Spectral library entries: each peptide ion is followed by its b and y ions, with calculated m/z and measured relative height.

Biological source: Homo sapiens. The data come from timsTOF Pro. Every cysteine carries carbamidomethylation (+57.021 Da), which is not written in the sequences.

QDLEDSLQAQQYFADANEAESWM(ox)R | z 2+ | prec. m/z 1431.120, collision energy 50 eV
486.219	999	b4
508.234	666	y3
595.266	609	y4
688.278	344	b6
724.308	402	y5
795.345	609	y6
801.362	896	b7
929.421	482	b8
1038.431	379	y8
1128.517	620	b10
1224.495	264	y10
1256.575	115	b11
1295.532	138	y11
1566.707	436	b13

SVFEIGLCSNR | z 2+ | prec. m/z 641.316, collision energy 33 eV
376.194	783	y3
536.225	525	y4
706.330	999	y6
819.414	587	y7
948.457	103	y8

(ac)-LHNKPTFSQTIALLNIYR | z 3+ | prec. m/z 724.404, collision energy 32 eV
293.161	277	b2
338.182	580	y2
407.204	216	b3
440.737	567	b7++
451.266	358	y3
484.253	500	b8++
535.299	95	b4
548.283	405	b9++
565.309	999	y4
598.807	398	b10++
632.352	236	b5
655.349	364	b11++
678.393	985	y5
690.867	594	b12++
733.399	547	b6
747.409	459	b13++
791.477	182	y6
862.515	668	y7
880.468	277	b7
967.500	310	b8
975.599	547	y8
1076.646	67	y9
1095.558	230	b9
1196.606	216	b10
1204.705	149	y10
1291.737	142	y11

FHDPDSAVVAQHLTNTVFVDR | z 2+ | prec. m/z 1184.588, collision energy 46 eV
290.146	999	y2
400.162	856	b3
770.310	268	b7
850.442	999	y7
951.489	928	y8
1167.543	428	b11
1201.632	500	y10
1329.691	178	y11

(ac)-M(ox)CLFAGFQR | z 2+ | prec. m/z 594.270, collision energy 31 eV
303.178	125	y2
350.084	359	b2
450.246	359	y3
463.168	52	b3
507.267	579	y4
578.305	540	y5
610.236	285	b4
725.373	999	y6
838.457	601	y7
885.363	112	b7
998.488	186	y8

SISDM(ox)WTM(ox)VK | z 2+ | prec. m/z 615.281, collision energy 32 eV
393.217	675	y3
403.182	297	b4
494.264	999	y4
680.344	580	y5
827.379	878	y6
942.406	135	y7
1029.438	891	y8

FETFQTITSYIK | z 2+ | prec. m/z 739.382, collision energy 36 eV
260.197	999	y2
277.118	870	b2
378.166	242	b3
525.234	838	b4
611.340	725	y5
653.293	161	b5
724.424	774	y6
825.472	902	y7
953.530	644	y8
1100.599	854	y9
1201.646	370	y10